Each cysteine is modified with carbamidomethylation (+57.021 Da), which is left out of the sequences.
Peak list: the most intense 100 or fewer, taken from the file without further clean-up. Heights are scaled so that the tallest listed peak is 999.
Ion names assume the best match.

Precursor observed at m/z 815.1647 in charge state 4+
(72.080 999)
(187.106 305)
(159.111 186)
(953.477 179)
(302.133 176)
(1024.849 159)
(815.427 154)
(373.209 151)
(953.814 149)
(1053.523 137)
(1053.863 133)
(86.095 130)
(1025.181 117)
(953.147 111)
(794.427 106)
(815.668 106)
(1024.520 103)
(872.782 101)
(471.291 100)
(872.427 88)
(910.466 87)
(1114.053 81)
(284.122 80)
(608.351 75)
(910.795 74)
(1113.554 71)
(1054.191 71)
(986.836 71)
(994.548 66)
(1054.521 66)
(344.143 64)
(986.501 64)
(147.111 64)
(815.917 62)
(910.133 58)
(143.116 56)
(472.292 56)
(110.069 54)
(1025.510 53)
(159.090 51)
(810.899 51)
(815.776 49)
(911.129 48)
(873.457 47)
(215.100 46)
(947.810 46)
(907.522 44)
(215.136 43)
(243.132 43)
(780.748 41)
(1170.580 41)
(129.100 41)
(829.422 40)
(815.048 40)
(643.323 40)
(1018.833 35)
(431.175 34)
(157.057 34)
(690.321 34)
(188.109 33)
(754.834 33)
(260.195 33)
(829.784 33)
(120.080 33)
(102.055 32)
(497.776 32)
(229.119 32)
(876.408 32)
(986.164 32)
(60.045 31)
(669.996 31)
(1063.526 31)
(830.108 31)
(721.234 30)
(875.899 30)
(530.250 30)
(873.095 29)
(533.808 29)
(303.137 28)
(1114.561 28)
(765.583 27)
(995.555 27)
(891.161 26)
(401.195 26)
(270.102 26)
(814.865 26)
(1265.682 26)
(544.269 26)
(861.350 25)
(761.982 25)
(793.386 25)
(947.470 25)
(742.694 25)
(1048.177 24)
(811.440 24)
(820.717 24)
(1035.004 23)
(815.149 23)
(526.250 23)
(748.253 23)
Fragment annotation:
  147.11 y_1
  260.20 y_2
  471.29 y_4
  608.35 y_5
  794.43 y_6
  907.52 y_7
  994.55 y_8
  497.78 y_8++
  1265.68 y_11
  1113.55 y_20++
  742.69 y_20+++
  829.42 y_22+++
  872.43 y_23+++
  910.13 y_24+++
  953.15 y_25+++
  986.16 y_26+++
  1024.52 y_27+++
  1053.52 y_28+++
  187.11 b_2
  302.13 b_3
  401.20 b_4
  530.25 b_5
  643.32 b_6
  284.12 b_3-H2O
  159.11 a_2
  373.21 a_4
  810.90 prec-NH3++++
  215.10 internal DV
  215.14 internal LT
  229.12 internal VE
  243.13 internal EL
  344.14 internal DVE
  431.18 internal SDVE
  60.05 immonium S
  72.08 immonium V
  86.10 immonium L/I
  102.06 immonium E
  110.07 immonium H
  120.08 immonium F
  159.09 immonium W
  188.11 b_2 M+1
  303.14 b_3 M+1
  472.29 y_4 M+1
  910.47 y_24+++ M+1
  910.80 y_24+++ M+2
  911.13 y_24+++ M+3
  953.48 y_25+++ M+1
  953.81 y_25+++ M+2
  986.50 y_26+++ M+1
  986.84 y_26+++ M+2
  995.56 y_8 M+1
  1024.85 y_27+++ M+1
  1025.18 y_27+++ M+2
  1025.51 y_27+++ M+3
  1053.86 y_28+++ M+1
  1054.19 y_28+++ M+2
  1054.52 y_28+++ M+3
  1114.05 y_20++ M+1
  1114.56 y_20++ M+2
Match: VSDVELEFLTGSDKIDDESALSLWHPNLK - 99%
Formula: C145H225N35O50; Monoisotopic mass: 3256.6140 Da; Explained intensity: 77%; Bond coverage: 16 of 28; Source protein: fructokinase (L484_003616, W9RP12); Measured neutral mass: 3256.630 Da; Residues whose order the peaks leave open: F8-L9, T10-E18, S19-L21, P26-N27

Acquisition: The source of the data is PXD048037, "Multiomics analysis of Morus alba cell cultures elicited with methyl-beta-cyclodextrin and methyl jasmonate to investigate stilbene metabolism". Biological source: Morus alba. Digestion: trypsin. For these measurements the instrument was 6550 iFunnel Q-TOF LC/MS and fragmentation was done by CID.